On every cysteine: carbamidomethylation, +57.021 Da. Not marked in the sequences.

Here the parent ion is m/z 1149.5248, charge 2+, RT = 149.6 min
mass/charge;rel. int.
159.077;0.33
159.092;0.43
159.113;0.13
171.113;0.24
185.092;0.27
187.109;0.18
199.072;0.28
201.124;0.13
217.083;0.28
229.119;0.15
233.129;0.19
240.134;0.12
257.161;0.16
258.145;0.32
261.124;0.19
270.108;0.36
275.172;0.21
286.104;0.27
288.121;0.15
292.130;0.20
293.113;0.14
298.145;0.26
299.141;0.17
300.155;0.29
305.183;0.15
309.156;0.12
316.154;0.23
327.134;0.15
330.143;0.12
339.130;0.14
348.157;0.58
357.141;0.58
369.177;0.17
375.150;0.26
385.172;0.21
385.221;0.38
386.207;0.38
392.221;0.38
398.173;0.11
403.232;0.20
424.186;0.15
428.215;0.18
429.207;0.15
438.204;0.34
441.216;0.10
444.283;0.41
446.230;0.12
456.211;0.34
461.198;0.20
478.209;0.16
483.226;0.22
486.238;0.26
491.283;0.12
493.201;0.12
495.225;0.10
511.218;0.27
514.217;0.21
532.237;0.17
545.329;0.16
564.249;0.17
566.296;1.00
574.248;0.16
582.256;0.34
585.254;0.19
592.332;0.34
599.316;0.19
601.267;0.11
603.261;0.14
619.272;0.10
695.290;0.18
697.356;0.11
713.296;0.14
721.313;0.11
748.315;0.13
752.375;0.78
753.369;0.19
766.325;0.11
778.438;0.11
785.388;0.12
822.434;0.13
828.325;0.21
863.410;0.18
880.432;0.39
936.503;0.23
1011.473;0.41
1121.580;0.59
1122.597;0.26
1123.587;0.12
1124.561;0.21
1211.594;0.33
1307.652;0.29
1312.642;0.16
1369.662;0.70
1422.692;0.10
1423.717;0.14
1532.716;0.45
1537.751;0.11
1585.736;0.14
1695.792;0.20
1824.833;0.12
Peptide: ASESVEYYGTSLMQWYQQK, probability 0.99
Mods: none; Formula: C103H148N24O34S; Monoisotopic mass: 2297.0310 Da; Precursor mass error: +1.7 ppm; Intensity explained: 42%; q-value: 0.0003; Neutral mass: 2297.035 Da; Stretches of unproven order: A1-S2, Q18-K19
Fragment assignments: b2+ 159.077, imm(W) 159.092, y2-H2O+ 257.161, y2-NH3+ 258.145, b3-H2O+ 270.108, y2+ 275.172, b3+ 288.121, ESV internal 316.154, b4-H2O+ 357.141, b4+ 375.150, y3-H2O+ 385.221, y3-NH3+ 386.207, y3+ 403.232, b5-H2O+ 456.211, QWY internal 478.209, y4+ 566.296, b6-H2O+ 585.254, b6+ 603.261, b7-H2O+ 748.315, y5+ 752.375, b7+ 766.325, y6-NH3+ 863.410, y6+ 880.432, y7+ 1011.473, y8+ 1124.561, y9+ 1211.594, y10+ 1312.642, y11+ 1369.662, y12+ 1532.716, y13+ 1695.792, y14+ 1824.833

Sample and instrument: Protein cleavage by trypsin. For these measurements the instrument was Q Exactive HF and fragmentation was done by HCD.